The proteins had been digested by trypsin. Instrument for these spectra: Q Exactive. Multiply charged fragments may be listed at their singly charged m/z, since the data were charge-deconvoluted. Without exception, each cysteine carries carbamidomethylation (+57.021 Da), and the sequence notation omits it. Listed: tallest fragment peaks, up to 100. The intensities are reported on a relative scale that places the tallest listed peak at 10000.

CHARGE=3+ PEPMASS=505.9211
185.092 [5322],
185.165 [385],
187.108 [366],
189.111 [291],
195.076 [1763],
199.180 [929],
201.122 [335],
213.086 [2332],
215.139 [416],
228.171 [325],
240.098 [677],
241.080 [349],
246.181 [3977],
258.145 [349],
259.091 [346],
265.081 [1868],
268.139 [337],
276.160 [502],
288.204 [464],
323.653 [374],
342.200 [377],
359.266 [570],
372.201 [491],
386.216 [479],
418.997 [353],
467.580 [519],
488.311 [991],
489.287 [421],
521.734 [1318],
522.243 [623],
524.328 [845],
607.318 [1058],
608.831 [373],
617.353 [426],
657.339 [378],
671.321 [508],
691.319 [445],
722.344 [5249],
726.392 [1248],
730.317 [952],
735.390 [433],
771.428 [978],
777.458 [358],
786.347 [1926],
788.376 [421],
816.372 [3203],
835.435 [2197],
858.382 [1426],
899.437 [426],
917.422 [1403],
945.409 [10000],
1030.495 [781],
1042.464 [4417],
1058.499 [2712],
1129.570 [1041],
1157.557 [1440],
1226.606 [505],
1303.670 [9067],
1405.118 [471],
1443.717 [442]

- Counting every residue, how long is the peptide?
  It has 13 residues.

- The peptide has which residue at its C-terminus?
  Lysine (K)

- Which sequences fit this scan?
  DPSQRPSMEEIVK, very strong

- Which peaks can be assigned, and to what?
  246.181 [y2 +VK], 359.266 [y3 +I], 488.311 [y4 +E], 617.353 [y5 +E], 835.435 [y7 +SM], 608.831 [y10²⁺ +QRP], 1303.670 [y11 +S], 467.580 [y12³⁺ +P], 213.086 [b2 +DP], 228.171 [y2-H2O], 195.076 [b2-H2O], 185.092 [a2], 372.201 [internal SQR]